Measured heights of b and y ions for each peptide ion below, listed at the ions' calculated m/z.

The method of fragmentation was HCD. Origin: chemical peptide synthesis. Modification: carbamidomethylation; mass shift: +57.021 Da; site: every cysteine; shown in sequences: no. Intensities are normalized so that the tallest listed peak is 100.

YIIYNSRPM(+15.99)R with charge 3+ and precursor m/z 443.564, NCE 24
175.119 -- 1 y1,
277.155 -- 10 b2,
288.158 -- 1 y4 2+,
331.674 -- 1 y5 2+,
388.695 -- 2 y6 2+,
390.239 -- 1 b3,
419.207 -- 1 y3,
470.227 -- 16 y7 2+,
504.269 -- 1 b8 2+,
526.769 -- 100 y8 2+,
575.308 -- 1 y4,
583.311 -- 16 y9 2+

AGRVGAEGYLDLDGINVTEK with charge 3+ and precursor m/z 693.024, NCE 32
129.066 -- 2 b2,
147.113 -- 10 y1,
276.155 -- 8 y2,
285.167 -- 11 b3,
321.172 -- 1 b7 2+,
349.683 -- 8 b8 2+,
377.203 -- 46 y3,
384.235 -- 7 b4,
431.214 -- 17 b9 2+,
438.227 -- 1 y8 2+,
441.257 -- 5 b5,
476.271 -- 14 y4,
487.756 -- 4 b10 2+,
494.769 -- 2 y9 2+,
512.294 -- 14 b6,
545.270 -- 13 b11 2+,
590.314 -- 41 y5,
601.812 -- 1 b12 2+,
641.337 -- 31 b7,
659.325 -- 1 b13 2+,
687.836 -- 2 b14 2+,
698.358 -- 73 b8,
703.398 -- 11 y6,
744.378 -- 1 b15 2+,
760.420 -- 65 y7,
801.400 -- 1 b16 2+,
850.934 -- 1 b17 2+,
861.421 -- 100 b9,
875.447 -- 84 y8,
974.505 -- 15 b10,
988.531 -- 26 y9,
1089.532 -- 53 b11,
1103.558 -- 39 y10,
1202.616 -- 2 b12,
1216.642 -- 7 y11,
1317.643 -- 2 b13,
1374.665 -- 5 b14

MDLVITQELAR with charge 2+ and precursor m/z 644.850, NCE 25
175.119 -- 4 y1,
246.156 -- 8 y2,
247.075 -- 28 b2,
359.198 -- 1 y6 2+,
359.240 -- 4 y3,
360.159 -- 69 b3,
415.740 -- 2 y7 2+,
459.227 -- 35 b4,
465.274 -- 1 y8 2+,
488.283 -- 8 y4,
521.816 -- 4 y9 2+,
572.311 -- 8 b5,
616.341 -- 16 y5,
673.359 -- 2 b6,
717.389 -- 69 y6,
801.417 -- 1 b7,
830.473 -- 100 y7,
929.541 -- 30 y8,
930.460 -- 1 b8,
1042.625 -- 8 y9,
1114.581 -- 1 b10,
1157.652 -- 5 y10

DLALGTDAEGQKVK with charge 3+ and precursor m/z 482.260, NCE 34
147.113 -- 46 y1,
229.118 -- 100 b2,
246.181 -- 14 y2,
280.182 -- 1 y5 2+,
300.155 -- 37 b3,
344.703 -- 1 y6 2+,
374.276 -- 14 y3,
380.222 -- 11 y7 2+,
437.735 -- 12 y8 2+,
488.259 -- 18 y9 2+,
502.335 -- 3 y4,
516.770 -- 54 y10 2+,
559.356 -- 26 y5,
573.312 -- 26 y11 2+,
608.830 -- 20 y12 2+,
686.336 -- 1 b7,
759.436 -- 18 y7,
874.463 -- 16 y8,
886.415 -- 5 b9,
975.511 -- 5 y9,
1032.532 -- 23 y10

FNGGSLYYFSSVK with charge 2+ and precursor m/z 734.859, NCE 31
147.113 -- 11 y1,
246.181 -- 8 y2,
262.119 -- 44 b2,
319.140 -- 13 b3,
333.213 -- 19 y3,
376.162 -- 2 b4,
420.245 -- 36 y4,
567.314 -- 44 y5,
730.377 -- 75 y6,
893.440 -- 100 y7,
1006.524 -- 43 y8,
1093.556 -- 29 y9,
1150.578 -- 27 y10,
1207.599 -- 95 y11,
1321.642 -- 15 y12,
1322.605 -- 2 b12